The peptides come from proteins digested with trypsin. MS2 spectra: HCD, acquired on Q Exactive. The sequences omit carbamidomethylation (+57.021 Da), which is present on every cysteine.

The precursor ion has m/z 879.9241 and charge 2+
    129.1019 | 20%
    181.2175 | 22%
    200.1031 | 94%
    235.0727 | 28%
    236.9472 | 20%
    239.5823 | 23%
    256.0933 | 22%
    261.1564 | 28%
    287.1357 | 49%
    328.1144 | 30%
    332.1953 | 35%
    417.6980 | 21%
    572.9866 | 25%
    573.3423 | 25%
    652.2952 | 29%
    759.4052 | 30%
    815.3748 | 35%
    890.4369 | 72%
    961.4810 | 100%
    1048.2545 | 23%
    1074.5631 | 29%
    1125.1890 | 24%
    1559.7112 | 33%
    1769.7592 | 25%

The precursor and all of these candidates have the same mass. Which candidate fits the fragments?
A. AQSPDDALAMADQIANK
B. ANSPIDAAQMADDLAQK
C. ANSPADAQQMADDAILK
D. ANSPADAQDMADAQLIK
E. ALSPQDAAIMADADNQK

Candidate A, AQSPDDALAMADQIANK.

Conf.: 99%
Peak assignments: 129.1019 [y1-H2O], 200.1031 [b2], 261.1564 [y2], 287.1357 [b3], 328.1144 [internal PDD], 332.1953 [y3], 573.3423 [y5], 759.4052 [y7], 890.4369 [y8], 961.4810 [y9], 1074.5631 [y10], 1559.7112 [y15]